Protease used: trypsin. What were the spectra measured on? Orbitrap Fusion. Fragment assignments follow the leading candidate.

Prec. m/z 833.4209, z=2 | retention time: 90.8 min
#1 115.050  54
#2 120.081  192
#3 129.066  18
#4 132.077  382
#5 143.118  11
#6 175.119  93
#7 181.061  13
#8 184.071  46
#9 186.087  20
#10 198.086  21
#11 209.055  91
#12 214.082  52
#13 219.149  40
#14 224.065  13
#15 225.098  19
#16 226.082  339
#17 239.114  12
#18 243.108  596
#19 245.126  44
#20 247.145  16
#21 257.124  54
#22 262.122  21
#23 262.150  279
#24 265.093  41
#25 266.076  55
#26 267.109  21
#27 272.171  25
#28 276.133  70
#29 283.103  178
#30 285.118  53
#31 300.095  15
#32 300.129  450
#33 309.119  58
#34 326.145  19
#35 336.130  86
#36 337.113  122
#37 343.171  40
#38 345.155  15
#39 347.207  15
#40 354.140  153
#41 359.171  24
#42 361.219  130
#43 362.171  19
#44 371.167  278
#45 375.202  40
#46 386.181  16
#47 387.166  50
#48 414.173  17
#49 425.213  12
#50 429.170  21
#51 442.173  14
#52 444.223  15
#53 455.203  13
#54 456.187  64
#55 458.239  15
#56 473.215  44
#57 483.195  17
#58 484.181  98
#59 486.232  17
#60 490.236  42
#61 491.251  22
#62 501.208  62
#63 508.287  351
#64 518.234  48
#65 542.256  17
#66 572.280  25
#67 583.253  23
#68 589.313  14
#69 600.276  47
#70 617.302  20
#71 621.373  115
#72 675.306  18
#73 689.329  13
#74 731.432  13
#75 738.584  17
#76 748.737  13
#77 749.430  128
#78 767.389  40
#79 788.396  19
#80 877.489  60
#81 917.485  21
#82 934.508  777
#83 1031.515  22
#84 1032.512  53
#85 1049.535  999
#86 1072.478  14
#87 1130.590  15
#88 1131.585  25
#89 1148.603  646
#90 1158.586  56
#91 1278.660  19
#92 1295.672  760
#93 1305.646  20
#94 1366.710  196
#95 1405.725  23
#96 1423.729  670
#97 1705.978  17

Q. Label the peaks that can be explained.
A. 1049.535 = y9, 934.508 = y8, 1295.672 = y11, 1423.729 = y13, 1148.603 = y10, 243.108 = b2, 300.129 = b3, 508.287 = y4, 226.082 = b2-NH3, 262.150 = y2, 371.167 = b4, 1366.710 = y12, 120.081 = F immonium, 283.103 = b3-NH3, 354.140 = b4-NH3, 361.219 = y3, 749.430 = y6, 621.373 = y5, 175.119 = y1, 276.133 = internal GAF, 501.208 = b5-NH3, 877.489 = y7, 257.124 = internal QQ, 1032.512 = y9-NH3, 518.234 = b5, 600.276 = b6-NH3, 245.126 = y2-NH3, 767.389 = y14-H2O²⁺, 375.202 = internal GAFV, 219.149 = internal FV-CO, 343.171 = a4, 1131.585 = y10-NH3, 1405.725 = y13-H2O, 917.485 = y8-NH3, 429.170 = internal DGQQ, 186.087 = internal QG, 617.302 = b6, 362.171 = internal FVD, 225.098 = b2-H2O, 129.066 = internal GA, 247.145 = internal FV, 1130.590 = y10-H2O

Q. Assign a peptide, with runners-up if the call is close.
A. NQGAFVDGQQIFVSR (0.99)

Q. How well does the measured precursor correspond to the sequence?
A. Calculated m/z: 833.4208; error: +0.1 ppm.

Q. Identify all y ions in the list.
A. y1, y2, y3, y4, y5, y6, y7, y8, y9, y10, y11, y12 and y13.

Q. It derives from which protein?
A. Inositol-1-monophosphatase (CHLRE_02g085900v5, A8I8K4), residues 170 to 184.